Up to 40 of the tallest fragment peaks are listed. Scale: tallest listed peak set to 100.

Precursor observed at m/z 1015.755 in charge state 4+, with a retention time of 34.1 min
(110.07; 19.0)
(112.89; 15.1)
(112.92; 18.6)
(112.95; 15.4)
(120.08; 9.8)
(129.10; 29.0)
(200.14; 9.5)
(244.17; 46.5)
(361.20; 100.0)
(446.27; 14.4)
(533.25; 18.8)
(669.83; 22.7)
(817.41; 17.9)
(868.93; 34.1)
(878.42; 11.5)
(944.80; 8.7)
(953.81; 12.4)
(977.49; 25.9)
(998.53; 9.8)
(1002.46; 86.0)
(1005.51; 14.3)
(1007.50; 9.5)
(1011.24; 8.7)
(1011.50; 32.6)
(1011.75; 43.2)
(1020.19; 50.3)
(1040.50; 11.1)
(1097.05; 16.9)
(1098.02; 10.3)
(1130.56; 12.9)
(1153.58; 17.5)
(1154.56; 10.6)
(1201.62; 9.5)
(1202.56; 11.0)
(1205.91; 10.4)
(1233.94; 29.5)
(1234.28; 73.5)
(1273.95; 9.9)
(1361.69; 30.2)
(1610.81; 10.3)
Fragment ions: 361.20 is y2 | 533.25 is y4 | 1002.46 is y9 | 1130.56 is y10 | 1201.62 is y11 | 669.83 is y12^2 | 817.41 is y21^3 | 1610.81 is b14 | 1005.51 is b17^2 | 1361.69 is b23^2 | 953.81 is b24^3 | 977.49 is b25^3 | 1020.19 is b26^3 | 1233.94 is b33^3 | 1011.24 is p-H2O^4 | 1011.50 is p-NH3^4 | 200.14 is int(AK) | 110.07 is immonium H | 120.08 is immonium F | 1011.75 is p-NH3^4 isotope | 1234.28 is b33^3 isotope
Peptide call: VHIRDFFAQANPVDQRDWALNIDHAKPGTVDGDWR (about even, 60%); or none of these (about even, 40%)
Observed mass: 4058.991 Da

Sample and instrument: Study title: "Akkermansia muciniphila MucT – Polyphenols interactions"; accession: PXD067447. Sample species: Akkermansia muciniphila ATCC BAA-835. The sample: strain: MucT (ATCC BAA-835); material: cells; medium: basal medium; treatment: vehicle control; time: 12 h. Digestion: trypsin. Instrument used: Orbitrap Exploris 480. Fragmentation used: HCD.